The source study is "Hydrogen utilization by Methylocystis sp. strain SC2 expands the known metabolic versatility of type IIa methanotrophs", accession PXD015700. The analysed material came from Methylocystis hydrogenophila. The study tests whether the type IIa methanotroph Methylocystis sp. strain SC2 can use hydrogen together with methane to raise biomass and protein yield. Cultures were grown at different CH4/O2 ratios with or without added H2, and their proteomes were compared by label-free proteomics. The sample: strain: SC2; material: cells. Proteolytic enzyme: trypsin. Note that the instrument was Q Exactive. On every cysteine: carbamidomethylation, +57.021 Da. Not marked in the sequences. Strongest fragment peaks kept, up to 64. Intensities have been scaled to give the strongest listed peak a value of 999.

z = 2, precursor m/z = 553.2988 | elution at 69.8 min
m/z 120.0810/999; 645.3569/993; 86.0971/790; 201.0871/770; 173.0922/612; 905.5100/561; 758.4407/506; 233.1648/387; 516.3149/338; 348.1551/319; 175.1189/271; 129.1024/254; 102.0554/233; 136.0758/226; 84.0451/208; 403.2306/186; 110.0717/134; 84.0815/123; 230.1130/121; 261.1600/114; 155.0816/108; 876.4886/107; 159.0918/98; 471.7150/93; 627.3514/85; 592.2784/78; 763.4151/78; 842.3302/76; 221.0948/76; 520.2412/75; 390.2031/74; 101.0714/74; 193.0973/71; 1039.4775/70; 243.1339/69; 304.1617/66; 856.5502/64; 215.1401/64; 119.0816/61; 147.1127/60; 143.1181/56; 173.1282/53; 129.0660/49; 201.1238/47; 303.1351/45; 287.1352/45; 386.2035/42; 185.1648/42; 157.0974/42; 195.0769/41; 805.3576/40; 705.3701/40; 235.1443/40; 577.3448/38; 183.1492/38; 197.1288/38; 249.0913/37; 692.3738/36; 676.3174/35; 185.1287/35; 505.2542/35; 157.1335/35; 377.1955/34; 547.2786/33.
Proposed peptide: AEFIEIVER (prob. 0.99)
Modifications: none; Error: +1.4 ppm; Matched intensity: 72%; Bonds covered: 7 of 8; Order not fixed by the main ion series: A1-E2
Fragment matches:
m/z 120.0810/999 immonium F; 645.3569/993 y_5; 86.0971/790 immonium L/I; 201.0871/770 b_2; 173.0922/612 a_2; 905.5100/561 y_7; 758.4407/506 y_6; 233.1648/387 internal FI-CO; 516.3149/338 y_4; 348.1551/319 b_3; 175.1189/271 y_1; 129.1024/254 none; 102.0554/233 immonium E; 136.0758/226 none; 84.0451/208 immonium E-H2O; 403.2306/186 y_3; 110.0717/134 none; 84.0815/123 none; 230.1130/121 none; 261.1600/114 internal FI; 155.0816/108 none; 876.4886/107 none; 159.0918/98 none; 471.7150/93 none; 627.3514/85 y_5-H2O; 592.2784/78 none; 763.4151/78 none; 842.3302/76 none; 221.0948/76 none; 520.2412/75 none; 390.2031/74 internal EFI; 101.0714/74 none; 193.0973/71 none; 1039.4775/70 none; 243.1339/69 internal IE; 304.1617/66 y_2; 856.5502/64 none; 215.1401/64 internal IE-CO; 119.0816/61 none; 147.1127/60 none; 143.1181/56 none; 173.1282/53 none; 129.0660/49 none; 201.1238/47 none; 303.1351/45 none; 287.1352/45 y_2-NH3; 386.2035/42 y_3-NH3; 185.1648/42 none; 157.0974/42 none; 195.0769/41 none; 805.3576/40 none; 705.3701/40 none; 235.1443/40 none; 577.3448/38 none; 183.1492/38 none; 197.1288/38 none; 249.0913/37 none; 692.3738/36 none; 676.3174/35 none; 185.1287/35 none; 505.2542/35 none; 157.1335/35 none; 377.1955/34 none; 547.2786/33 none.